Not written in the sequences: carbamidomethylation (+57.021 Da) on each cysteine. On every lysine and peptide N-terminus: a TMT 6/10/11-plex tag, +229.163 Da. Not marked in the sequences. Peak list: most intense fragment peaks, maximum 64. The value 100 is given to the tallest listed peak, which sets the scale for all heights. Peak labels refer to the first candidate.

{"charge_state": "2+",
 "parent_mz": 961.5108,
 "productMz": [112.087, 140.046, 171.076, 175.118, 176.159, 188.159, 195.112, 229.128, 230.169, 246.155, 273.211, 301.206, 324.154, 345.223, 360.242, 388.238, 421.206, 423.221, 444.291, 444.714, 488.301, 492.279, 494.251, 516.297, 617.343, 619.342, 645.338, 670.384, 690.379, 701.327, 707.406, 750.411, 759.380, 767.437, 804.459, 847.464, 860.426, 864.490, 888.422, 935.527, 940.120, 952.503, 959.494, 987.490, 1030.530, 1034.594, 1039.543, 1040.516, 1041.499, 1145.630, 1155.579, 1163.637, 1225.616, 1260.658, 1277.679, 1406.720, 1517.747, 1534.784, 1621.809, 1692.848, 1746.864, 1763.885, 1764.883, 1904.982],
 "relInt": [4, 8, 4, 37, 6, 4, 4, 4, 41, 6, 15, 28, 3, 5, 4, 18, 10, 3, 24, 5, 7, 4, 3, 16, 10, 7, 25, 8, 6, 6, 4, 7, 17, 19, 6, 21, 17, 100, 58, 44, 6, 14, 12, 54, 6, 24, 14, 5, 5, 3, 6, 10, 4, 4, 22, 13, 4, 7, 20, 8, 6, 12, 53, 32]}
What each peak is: y1 (175.12), y2 (246.16), y3 (345.22), y4 (444.29), y6 (670.38), y7 (767.44), y8 (864.49), y9 (935.53), y10 (1034.59), y11 (1163.64), y12 (1277.68), y13 (1406.72), y14 (1534.78), y15 (1621.81), b1 (301.21), b2 (388.24), b3 (516.30), b4 (645.34), b5 (759.38), b6 (888.42), b7 (987.49), b9 (1155.58), y2-NH3 (229.13), y7-NH3 (750.41), y8-NH3 (847.46), y11-H2O (1145.63), y12-NH3 (1260.66), y14-NH3 (1517.75), b8-H2O (1040.52), b8-NH3 (1041.50), a1 (273.21), a2 (360.24), a3 (488.30), a4 (617.34), a6 (860.43), a7 (959.49), p-H2O++ (952.50), internal PP (195.11), internal PPE (324.15), internal PPPE (421.21), internal PPEV (423.22), internal PPPEVV (619.34), immonium R-NH3 (112.09), whole tag (230.17)
Peptide call: ASQENEVAPPPEVVAR
Confidence in the match: 0.99
Chemical formula: C80[13C]4H137N22[15N]O28
Theoretical neutral mass: 1921.0108 Da
Mass error: -1.9 ppm
From protein: Peptidase M16 C-terminal domain-containing protein (NEMVEDRAFT_v1g246739, A7SQB7)
Residues: 529-544
Taxon: Nematostella vectensis
Residues the ladder does not order: P11-E12

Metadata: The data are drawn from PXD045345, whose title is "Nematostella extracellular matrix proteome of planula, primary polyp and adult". The sample originates from Nematostella vectensis. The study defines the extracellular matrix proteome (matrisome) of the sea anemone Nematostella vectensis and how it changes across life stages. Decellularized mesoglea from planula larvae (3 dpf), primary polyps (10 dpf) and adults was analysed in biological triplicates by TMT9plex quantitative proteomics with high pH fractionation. Sample conditions: material: decellularized mesoglea (extracellular matrix). Cleaved with trypsin. Which instrument? Q Exactive.